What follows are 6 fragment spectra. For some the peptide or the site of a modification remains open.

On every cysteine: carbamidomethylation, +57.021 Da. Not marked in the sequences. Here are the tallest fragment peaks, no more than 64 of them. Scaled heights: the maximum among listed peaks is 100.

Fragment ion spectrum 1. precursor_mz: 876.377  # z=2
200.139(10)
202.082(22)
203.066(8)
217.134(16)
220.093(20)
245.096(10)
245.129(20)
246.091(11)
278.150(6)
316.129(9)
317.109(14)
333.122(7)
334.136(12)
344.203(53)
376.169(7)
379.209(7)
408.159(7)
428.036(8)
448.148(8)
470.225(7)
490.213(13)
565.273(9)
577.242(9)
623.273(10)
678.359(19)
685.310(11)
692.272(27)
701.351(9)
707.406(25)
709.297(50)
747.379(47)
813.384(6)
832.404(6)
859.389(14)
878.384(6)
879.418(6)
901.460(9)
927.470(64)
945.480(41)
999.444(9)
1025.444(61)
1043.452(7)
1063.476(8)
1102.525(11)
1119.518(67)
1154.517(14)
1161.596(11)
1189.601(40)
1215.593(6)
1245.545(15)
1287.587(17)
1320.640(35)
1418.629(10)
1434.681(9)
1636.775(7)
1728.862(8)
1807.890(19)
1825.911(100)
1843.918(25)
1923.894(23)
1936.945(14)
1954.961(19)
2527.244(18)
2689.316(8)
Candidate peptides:
- LGAHEGLS[Phospho]PTPFMNSN, probability 0.99
Modified residues: phosphorylation on S8
Matched intensity: 42%
Taxon: Homo sapiens
Order not fixed by the main ion series: L1-H4, E5-G6, S8-T10, P11-F12, S15-N16
Fragment ions: 202.082 = y2-H2O, 203.066 = y2-NH3, 220.093 = y2, 316.129 = y3-H2O, 317.109 = y3-NH3, 333.122 = internal MNS, 334.136 = y3, 376.169 = internal PFM, 379.209 = b4, 448.148 = y4-NH3, 490.213 = internal PFMN, 565.273 = b6, 577.242 = internal PFMNS, 678.359 = b7, 692.272 = y6-NH3, 709.297 = y6, 747.379 = b8-H3PO4, 945.480 = b10-H3PO4, 1025.444 = b10-H2O, 1043.452 = b10, 1189.601 = b12-H3PO4, 1287.587 = b12, 1320.640 = b13-H3PO4, 1418.629 = b13, 1434.681 = b14-H3PO4

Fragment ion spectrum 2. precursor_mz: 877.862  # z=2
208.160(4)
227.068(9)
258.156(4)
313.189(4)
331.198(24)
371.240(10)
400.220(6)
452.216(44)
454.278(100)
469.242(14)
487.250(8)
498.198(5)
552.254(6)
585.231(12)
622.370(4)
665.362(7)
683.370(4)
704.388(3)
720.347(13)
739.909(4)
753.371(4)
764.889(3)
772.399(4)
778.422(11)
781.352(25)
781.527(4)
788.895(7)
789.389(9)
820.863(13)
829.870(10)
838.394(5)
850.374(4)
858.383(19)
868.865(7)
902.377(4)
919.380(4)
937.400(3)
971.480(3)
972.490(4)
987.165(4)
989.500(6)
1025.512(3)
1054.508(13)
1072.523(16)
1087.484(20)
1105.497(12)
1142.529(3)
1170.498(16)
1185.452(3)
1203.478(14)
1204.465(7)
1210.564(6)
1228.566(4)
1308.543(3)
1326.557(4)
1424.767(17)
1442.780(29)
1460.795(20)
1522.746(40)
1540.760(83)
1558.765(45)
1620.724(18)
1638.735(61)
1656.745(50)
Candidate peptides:
- RTLT[Phospho]PASS[Phospho]PVSS[Phospho]PSK, probability 0.70
- RTLT[Phospho]PAS[Phospho]SPVSS[Phospho]PSK, probability 0.25
Same sequence; the site is what is uncertain.
Taxon: Homo sapiens
Fragment ions (best match): 258.156 = b2, 313.189 = y3-H2O, 331.198 = y3, 371.240 = b3, 400.220 = y4-H3PO4, 454.278 = b4-H3PO4, 487.250 = y5-H3PO4, 498.198 = y4, 552.254 = b4, 585.231 = y5, 622.370 = b6-H3PO4, 683.370 = y7-H3PO4, 720.347 = b6, 781.352 = y7, 850.374 = y8-H3PO4, 868.865 = p-H2O++, 937.400 = y9-H3PO4, 1072.523 = b10-H3PO4, 1105.497 = y11-H3PO4, 1170.498 = b10, 1185.452 = y11-H2O, 1203.478 = y11, 1204.465 = y11 isotope, 1326.557 = b12-H3PO4

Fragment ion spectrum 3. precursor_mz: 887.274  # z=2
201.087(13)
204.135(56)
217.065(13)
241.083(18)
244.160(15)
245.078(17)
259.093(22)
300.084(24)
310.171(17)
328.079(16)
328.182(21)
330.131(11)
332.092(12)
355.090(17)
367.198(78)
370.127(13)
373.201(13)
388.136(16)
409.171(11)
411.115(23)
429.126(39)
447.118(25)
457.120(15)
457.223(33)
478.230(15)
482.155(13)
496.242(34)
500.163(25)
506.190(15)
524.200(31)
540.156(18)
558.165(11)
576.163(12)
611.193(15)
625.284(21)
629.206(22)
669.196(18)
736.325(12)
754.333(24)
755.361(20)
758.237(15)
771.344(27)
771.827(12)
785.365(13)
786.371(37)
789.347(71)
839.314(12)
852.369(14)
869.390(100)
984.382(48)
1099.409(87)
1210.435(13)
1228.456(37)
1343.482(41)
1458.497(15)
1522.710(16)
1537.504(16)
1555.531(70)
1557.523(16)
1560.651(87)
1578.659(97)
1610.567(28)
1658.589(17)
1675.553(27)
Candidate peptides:
- M[Oxidation]S[Phospho]DDEDDDEEEYGK via the M+1 peak, probability 0.99
Modified residues: oxidation on M1 and phosphorylation on S2
Matched intensity: 32%
Taxon: Homo sapiens
Order not fixed by the main ion series: M1-S2, G13-K14
Fragment ions: 204.135 = y2, 217.065 = b2-H3PO4, 332.092 = b3-H3PO4, 367.198 = y3, 370.127 = internal EEE-H2O, 388.136 = internal EEE, 447.118 = b4-H3PO4, 478.230 = y4-H2O, 496.242 = y4, 576.163 = b5-H3PO4, 625.284 = y5, 754.333 = y6, 984.382 = y8, 1099.409 = y9, 1210.435 = y10-H2O, 1228.456 = y10, 1343.482 = y11, 1458.497 = y12

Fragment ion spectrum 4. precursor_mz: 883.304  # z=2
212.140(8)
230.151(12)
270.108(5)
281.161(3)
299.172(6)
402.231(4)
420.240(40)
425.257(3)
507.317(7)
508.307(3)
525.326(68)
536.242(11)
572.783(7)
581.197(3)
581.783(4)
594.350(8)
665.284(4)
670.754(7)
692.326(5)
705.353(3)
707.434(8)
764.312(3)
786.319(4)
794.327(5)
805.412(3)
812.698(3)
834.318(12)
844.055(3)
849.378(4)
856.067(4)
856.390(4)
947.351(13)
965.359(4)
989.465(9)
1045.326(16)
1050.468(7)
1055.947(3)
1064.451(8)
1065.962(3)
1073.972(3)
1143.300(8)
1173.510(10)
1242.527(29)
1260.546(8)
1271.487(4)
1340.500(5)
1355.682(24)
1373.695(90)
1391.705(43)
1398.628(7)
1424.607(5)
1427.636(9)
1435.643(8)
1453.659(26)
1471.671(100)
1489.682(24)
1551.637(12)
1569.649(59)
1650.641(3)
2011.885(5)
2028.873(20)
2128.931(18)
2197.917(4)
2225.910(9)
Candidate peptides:
- TKS[Phospho]S[Phospho]DS[Phospho]DLS[Phospho]PPRR, probability 0.70
- T[Phospho]KSS[Phospho]DS[Phospho]DLS[Phospho]PPRR, probability 0.25
Same sequence; the site is what is uncertain.
Taxon: Homo sapiens
Fragment ions (best match): 212.140 = b2-H2O, 230.151 = b2, 299.172 = b3-H3PO4, 507.317 = y4-H2O, 508.307 = y4-NH3, 525.326 = y4, 581.197 = b5-H3PO4, 594.350 = y5-H3PO4, 692.326 = y5, 707.434 = y6-H3PO4, 805.412 = y6, 834.318 = p-H3PO4++, 989.465 = y8-H3PO4, 1143.300 = b9-H3PO4, 1271.487 = y10-H3PO4

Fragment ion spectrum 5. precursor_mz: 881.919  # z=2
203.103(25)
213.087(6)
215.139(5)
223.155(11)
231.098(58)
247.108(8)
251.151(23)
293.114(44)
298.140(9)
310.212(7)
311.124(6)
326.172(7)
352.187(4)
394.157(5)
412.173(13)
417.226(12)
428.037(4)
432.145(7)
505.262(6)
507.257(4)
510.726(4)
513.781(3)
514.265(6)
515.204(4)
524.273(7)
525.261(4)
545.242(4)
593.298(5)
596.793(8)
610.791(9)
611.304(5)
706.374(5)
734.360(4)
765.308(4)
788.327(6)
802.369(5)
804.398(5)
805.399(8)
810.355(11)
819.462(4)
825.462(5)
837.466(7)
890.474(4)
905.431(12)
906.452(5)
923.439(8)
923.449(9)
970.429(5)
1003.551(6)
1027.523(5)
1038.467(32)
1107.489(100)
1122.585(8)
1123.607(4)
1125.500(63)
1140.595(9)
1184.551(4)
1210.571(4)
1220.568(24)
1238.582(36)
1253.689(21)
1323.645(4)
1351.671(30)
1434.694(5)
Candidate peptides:
- HLPS[Phospho]PPTLDSIITEY, probability 0.98
Modified residues: phosphorylation on S4
Matched intensity: 75%
Taxon: Homo sapiens
Order not fixed by the main ion series: H1-L2, P3-S4, P5-T7, E14-Y15
Fragment ions: 203.103 = internal TE-CO, 213.087 = internal TE-H2O, 215.139 = internal TL, 223.155 = a2, 231.098 = internal TE, 251.151 = b2, 293.114 = y2-H2O, 311.124 = y2, 394.157 = y3-H2O, 412.173 = y3, 417.226 = b4-H3PO4, 515.204 = b4, 524.273 = internal PPTLD, 525.261 = y4, 610.791 = b11-H2O++, 611.304 = internal PPTLDS, 810.355 = b7, 825.462 = b8-H3PO4, 905.431 = b8-H2O, 923.439 = b8, 1027.523 = b10-H3PO4, 1038.467 = b9, 1107.489 = b10-H2O, 1125.500 = b10, 1220.568 = b11-H2O, 1238.582 = b11, 1253.689 = b12-H3PO4, 1351.671 = b12, 1434.694 = b13-H2O

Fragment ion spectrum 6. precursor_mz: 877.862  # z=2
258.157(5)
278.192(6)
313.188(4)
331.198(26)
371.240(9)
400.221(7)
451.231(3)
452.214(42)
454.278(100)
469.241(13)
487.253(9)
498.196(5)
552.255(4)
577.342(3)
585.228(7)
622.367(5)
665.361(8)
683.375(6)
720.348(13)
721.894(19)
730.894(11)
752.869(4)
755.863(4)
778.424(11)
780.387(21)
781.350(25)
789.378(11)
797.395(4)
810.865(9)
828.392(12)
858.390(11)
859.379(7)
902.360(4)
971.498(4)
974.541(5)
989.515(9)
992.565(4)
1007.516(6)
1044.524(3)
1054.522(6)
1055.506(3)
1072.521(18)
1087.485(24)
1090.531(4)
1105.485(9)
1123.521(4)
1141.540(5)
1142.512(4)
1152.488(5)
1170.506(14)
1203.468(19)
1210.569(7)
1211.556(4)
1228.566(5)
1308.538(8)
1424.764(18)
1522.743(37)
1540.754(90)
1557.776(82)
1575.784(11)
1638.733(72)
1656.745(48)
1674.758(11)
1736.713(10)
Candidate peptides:
- RTLT[Phospho]PAS[Phospho]SPVSS[Phospho]PSK, probability 0.50
- RTLT[Phospho]PASS[Phospho]PVSS[Phospho]PSK, probability 0.45
Same sequence; the site is what is uncertain.
Taxon: Homo sapiens
Fragment ions (best match): 258.157 = b2, 313.188 = y3-H2O, 331.198 = y3, 371.240 = b3, 400.221 = y4-H3PO4, 454.278 = b4-H3PO4, 487.253 = y5-H3PO4, 498.196 = y4, 552.255 = b4, 585.228 = y5, 622.367 = b6-H3PO4, 683.375 = y7-H3PO4, 720.348 = b6, 781.350 = y7, 1072.521 = b10-H3PO4, 1105.485 = y11-H3PO4, 1142.512 = a10, 1152.488 = b10-H2O, 1170.506 = b10, 1203.468 = y11

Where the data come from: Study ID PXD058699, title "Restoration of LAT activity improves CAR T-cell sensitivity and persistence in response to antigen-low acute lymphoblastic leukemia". The sample was sourced from Homo sapiens. Digestion of the proteins employed trypsin. The mass spectrometer used for acquisition was Q Exactive HF-X. Charge deconvolution was applied to those fragments whose charge was readable.